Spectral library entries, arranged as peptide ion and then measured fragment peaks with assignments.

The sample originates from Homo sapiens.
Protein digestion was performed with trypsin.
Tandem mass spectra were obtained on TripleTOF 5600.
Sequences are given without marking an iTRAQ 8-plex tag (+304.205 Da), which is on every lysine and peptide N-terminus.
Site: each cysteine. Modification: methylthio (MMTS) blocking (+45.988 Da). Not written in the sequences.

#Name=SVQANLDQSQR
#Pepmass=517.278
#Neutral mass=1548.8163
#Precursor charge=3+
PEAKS
101.072 (16)[immonium Q] 141.096 (14)
143.101 (14) 145.106 (20)
147.107 (14) 153.108 (14)
155.081 (15) 158.091 (22)[y1-NH3+]
160.088 (14) 163.110 (12)
172.107 (12) 175.119 (51)[y1+]
201.181 (39) 203.185 (12)
219.193 (14) 228.134 (11)[int(VQ)]
305.207 (15) 312.169 (34)
329.193 (24) 374.233 (100)
390.211 (17)[y3+] 392.241 (73)[b1+]
404.281 (20) 451.314 (11)
461.297 (14) 463.317 (18)[a2+]
473.300 (26)[b2-H2O+] 491.312 (46)[b2+]
501.247 (16)[y4-NH3+] 513.312 (35)
521.290 (26) 592.318 (14)
619.370 (44)[b3+] 633.300 (56)[y5+]
690.416 (13)[b4+] 729.385 (40)
746.378 (16)[y6+] 804.463 (17)[b5+]
860.410 (16)[y7+] 931.474 (19)[y8+]
$$$$
How sure: near certain

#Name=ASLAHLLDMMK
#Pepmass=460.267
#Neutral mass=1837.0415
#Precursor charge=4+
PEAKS
104.054 (24)[immonium M] 110.071 (80)[immonium H]
141.095 (12) 201.188 (27)
203.186 (40) 205.192 (18)
219.188 (12) 221.193 (12)
267.003 (9) 305.217 (21)
322.192 (9) 376.248 (21)[b1+]
378.749 (9) 379.232 (12)
404.283 (12) 435.298 (12)
451.321 (82)[y1+] 463.283 (31)[b2+]
558.364 (12)[b3-H2O+] 563.332 (73)[b8++]
563.819 (27) 563.870 (9)
576.368 (31)[b3+] 582.360 (13)[y2+]
645.416 (6) 646.373 (9)
647.404 (100)[b4+] 648.398 (12)
664.449 (6) 678.392 (6)
683.477 (6) 704.447 (8)
784.467 (42)[b5+] 785.482 (3)
785.526 (3) 811.492 (6)
979.545 (3)
$$$$
How sure: near certain